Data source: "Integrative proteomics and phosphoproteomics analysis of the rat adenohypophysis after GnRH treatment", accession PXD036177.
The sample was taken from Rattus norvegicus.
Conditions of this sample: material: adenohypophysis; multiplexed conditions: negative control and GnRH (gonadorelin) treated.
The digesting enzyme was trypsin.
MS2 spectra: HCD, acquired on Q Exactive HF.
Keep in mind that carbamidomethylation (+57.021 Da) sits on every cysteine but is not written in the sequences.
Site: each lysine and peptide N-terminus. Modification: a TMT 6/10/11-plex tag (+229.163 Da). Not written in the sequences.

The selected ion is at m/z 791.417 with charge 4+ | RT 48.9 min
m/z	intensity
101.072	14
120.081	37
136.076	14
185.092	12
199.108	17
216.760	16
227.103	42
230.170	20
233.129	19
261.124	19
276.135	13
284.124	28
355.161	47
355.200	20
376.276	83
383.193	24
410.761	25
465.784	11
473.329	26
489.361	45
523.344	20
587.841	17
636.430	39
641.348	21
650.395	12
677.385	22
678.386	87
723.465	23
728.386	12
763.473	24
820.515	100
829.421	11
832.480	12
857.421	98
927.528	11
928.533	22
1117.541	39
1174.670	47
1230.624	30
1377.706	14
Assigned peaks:
- y1 +K, 376.276
- y2 +L, 489.361
- y3 +F, 636.430
- y4 +S, 723.465
- y5 +P, 820.515
- y5++, 410.761
- y8 +PEQ, 1174.670
- y8++, 587.841
- b5, 641.348
- b6 +S, 728.386
- b7 +E, 857.421
- b9 +PY, 1117.541
- b10 +I, 1230.624
- y6-H2O++, 465.784
- internal PS, 185.092
- internal TP, 199.108
- internal PE, 227.103
- internal PY-CO, 233.129
- internal PY, 261.124
- internal FQ, 276.135
- internal GPE, 284.124
- internal PEQ, 355.161
- internal PEGV, 383.193
- immonium Q, 101.072
- immonium F, 120.081
- immonium Y, 136.076
- intact tag, 230.170
Suggested sequence: GAGPESEPYIFQTPEGVPEQPSFLK
Assignment confidence: 99%
Other contenders: n/a
PTMs: only the fixed ones | Calculated monoisotopic mass: 3161.6327 Da | Explained intensity: 75% | Cleavages seen: 11 of 24 | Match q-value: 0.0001 | From protein: Neural cell adhesion molecule L1-like protein (Chl1, M0RC17) | Location: 914-938 | Taxon: Rattus norvegicus | Measured neutral mass: 3161.639 Da | Residues the ladder does not order: G1-E5, P8-Y9, F11-V17, P18-Q20